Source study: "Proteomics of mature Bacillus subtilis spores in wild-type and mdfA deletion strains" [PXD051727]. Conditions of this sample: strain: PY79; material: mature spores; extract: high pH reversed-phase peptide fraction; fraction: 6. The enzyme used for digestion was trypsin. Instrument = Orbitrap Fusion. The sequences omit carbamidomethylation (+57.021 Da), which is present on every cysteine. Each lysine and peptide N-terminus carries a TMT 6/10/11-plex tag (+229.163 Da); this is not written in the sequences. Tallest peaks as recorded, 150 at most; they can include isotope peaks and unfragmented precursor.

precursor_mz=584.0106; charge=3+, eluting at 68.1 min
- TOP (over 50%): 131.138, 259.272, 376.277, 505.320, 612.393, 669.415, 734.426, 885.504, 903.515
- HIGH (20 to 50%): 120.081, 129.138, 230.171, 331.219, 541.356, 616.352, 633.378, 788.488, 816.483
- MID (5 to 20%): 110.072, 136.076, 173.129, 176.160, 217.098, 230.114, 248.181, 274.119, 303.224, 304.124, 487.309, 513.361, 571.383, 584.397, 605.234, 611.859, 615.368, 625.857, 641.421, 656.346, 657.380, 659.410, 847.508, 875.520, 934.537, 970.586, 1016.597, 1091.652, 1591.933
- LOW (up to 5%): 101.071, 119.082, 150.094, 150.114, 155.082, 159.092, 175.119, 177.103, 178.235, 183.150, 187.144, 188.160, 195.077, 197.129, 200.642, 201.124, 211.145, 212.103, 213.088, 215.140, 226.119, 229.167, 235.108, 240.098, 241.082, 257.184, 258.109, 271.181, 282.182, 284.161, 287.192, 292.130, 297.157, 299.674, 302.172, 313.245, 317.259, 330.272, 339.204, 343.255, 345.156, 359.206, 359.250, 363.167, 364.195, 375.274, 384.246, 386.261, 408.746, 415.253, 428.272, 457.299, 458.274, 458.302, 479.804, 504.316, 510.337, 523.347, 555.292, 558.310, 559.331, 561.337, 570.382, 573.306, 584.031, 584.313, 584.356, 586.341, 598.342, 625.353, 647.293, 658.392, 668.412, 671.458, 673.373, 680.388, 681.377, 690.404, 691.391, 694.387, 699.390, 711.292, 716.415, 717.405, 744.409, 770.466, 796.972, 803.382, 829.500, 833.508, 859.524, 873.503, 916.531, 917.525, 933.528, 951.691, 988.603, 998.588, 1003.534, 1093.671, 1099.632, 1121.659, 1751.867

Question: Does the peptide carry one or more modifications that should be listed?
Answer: No, none to report.

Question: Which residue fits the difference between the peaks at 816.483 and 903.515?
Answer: A gap of 87.032 fits serine (S), residue mass 87.032.

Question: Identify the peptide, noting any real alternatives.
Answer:
  TPIAGFSLTQEK - very high, 99%

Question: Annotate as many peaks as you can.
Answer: immonium Q = 101.071, immonium F = 120.081, reporter = 129.138, reporter = 131.138, internal SL-CO = 173.129, internal PI-CO = 183.150, internal LT-CO = 187.144, internal LT-H2O = 197.129, internal SL = 201.124, internal PI = 211.145, internal TQ-H2O = 212.103, internal LT = 215.140, internal FS-H2O = 217.098, internal TQ = 230.114, tag ion = 230.171, internal FS = 235.108, internal QE-H2O = 240.098, internal QE = 258.109, internal GFS-H2O = 274.119, internal PIA = 282.182, internal SLT-H2O = 284.161, internal GFS = 292.130, internal SLT = 302.172, a1 = 303.224, b1 = 331.219, internal PIAG = 339.204, y4-NH3²⁺ = 359.206, y1-NH3 = 359.250, internal AGFS = 363.167, y1 = 376.277, y5-H2O²⁺ = 415.253, b2 = 428.272, y2-H2O = 487.309, y2 = 505.320, a3 = 513.361, b3-H2O = 523.347, b3 = 541.356, internal PIAGFS = 573.306, a4 = 584.397, b4 = 612.393, y3-H2O = 615.368, y3-NH3 = 616.352, y3 = 633.378, a5 = 641.421, b5 = 669.415, y4-H2O = 716.415, y4-NH3 = 717.405, y4 = 734.426, a6 = 788.488, b6 = 816.483, y5-H2O = 829.500, y5 = 847.508, a7 = 875.520, b7-H2O = 885.504, b7 = 903.515, y6-H2O = 916.531, y6 = 934.537, a8 = 988.603, b8-H2O = 998.588, b8 = 1016.597, b9-H2O = 1099.632

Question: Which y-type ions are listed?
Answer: y1, y2, y3, y4, y5 and y6.

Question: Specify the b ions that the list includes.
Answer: b1, b2, b3, b4, b5, b6, b7 and b8.

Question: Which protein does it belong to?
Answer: Probable acyl-CoA dehydrogenase (fadE, O32176), residues 296 to 307.

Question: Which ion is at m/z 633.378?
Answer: You are looking at y3 at m/z 633.378, which corresponds to the last 3 residues (QEK), charge 1+.